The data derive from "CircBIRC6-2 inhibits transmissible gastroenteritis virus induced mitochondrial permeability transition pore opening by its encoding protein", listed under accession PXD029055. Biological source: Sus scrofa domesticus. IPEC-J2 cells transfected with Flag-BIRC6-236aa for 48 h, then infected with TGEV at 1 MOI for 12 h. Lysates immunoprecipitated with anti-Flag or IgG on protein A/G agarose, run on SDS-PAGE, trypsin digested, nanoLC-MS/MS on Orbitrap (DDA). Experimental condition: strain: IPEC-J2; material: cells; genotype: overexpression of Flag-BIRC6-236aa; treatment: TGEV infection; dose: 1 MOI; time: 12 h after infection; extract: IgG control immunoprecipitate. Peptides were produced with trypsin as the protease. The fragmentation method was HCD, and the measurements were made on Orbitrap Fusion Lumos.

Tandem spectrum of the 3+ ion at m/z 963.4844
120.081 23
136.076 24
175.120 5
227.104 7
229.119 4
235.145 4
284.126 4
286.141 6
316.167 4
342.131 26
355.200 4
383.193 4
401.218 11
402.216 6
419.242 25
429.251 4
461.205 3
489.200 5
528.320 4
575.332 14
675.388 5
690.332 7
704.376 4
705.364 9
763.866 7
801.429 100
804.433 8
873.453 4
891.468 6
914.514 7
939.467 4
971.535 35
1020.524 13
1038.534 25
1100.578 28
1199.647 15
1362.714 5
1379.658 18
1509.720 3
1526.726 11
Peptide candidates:
  VPFALFESFPEDFYVEGLPEGVPFR 98%
Elemental formula: C141H194N28O38; Share of listed intensity explained: 94%; Cleavages seen: 16 of 24; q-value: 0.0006
Peak annotations:
120.081 23 F immonium
136.076 24 Y immonium
175.120 5 y1
227.104 7 int. PE
229.119 4 int. VE
235.145 4 unassigned
284.126 4 int. PEG
286.141 6 int. VEG
316.167 4 int. PFA
342.131 26 int. PED
355.200 4 unassigned
383.193 4 int. PEGV
401.218 11 y7++
402.216 6 y3-NH3
419.242 25 y3
429.251 4 int. PFAL
461.205 3 int. ESFP
489.200 5 int. FPED
528.320 4 b5
575.332 14 y5
675.388 5 b6
690.332 7 unassigned
704.376 4 y6
705.364 9 int. PFALFE
763.866 7 unassigned
801.429 100 y7
804.433 8 b7
873.453 4 b8-H2O
891.468 6 b8
914.514 7 y8
939.467 4 unassigned
971.535 35 y9
1020.524 13 b9-H2O
1038.534 25 b9
1100.578 28 y10
1199.647 15 y11
1362.714 5 y12
1379.658 18 b12
1509.720 3 unassigned
1526.726 11 b13